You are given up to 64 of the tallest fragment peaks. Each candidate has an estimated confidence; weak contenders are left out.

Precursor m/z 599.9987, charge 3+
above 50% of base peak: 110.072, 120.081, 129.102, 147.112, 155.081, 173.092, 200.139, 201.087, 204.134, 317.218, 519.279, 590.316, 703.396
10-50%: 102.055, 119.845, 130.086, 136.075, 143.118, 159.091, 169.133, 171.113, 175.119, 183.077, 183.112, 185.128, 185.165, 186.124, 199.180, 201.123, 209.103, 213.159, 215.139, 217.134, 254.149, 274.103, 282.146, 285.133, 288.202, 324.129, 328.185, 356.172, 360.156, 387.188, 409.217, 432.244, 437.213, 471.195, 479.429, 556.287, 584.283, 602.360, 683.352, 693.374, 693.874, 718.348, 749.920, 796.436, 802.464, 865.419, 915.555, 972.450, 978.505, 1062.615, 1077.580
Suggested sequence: EAVLDAHFLVLASDLGK [99%]
Modifications: none; Calculated mass: 1796.9672 Da; Error: +3.9 ppm; Intensity explained: 75%; Bonds covered: 13 of 16; Protein match: Non-structural maintenance of chromosomes element 4 homolog A (NSMCE4A, Q9NXX6); Protein positions: 129-145; Precursor neutral mass: 1796.974 Da; Residues whose order the peaks leave open: E1-A2, D5-H7
Fragment ions: {"a1": 102.055, "imm H": 110.072, "imm F": 120.081, "y1-H2O": 129.102, "y1-NH3": 130.086, "internal AV-CO": 143.118, "y1": 147.112, "internal AV": 171.113, "a2": 173.092, "b2-H2O": 183.077, "internal LA": 185.128, "internal VL-CO": 185.165, "y2-H2O": 186.124, "b2": 201.087, "y2": 204.134, "internal AH": 209.103, "internal VL": 213.159, "internal ASD": 274.103, "b3-H2O": 282.146, "internal HF": 285.133, "y3": 317.218, "internal DAH": 324.129, "internal VLD": 328.185, "internal AHF": 356.172, "internal LASD": 387.188, "y4": 432.244, "internal LDAH": 437.213, "internal DAHF": 471.195, "y5": 519.279, "y6": 590.316, "y13++": 693.374, "y13++ iso1": 693.874, "y7": 703.396, "b7-H2O": 718.348, "y14++": 749.920, "y8": 802.464, "b8-H2O": 865.419, "y9": 915.555, "b9-H2O": 978.505, "y10": 1062.615, "b10-H2O": 1077.580}

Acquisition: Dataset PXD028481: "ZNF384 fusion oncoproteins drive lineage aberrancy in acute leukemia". The sample material stems from Homo sapiens. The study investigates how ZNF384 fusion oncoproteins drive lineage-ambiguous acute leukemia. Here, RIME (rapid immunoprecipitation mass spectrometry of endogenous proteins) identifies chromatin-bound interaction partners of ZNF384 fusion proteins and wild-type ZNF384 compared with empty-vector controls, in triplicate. For digestion, trypsin was used. Which instrument and fragmentation? Q Exactive and HCD.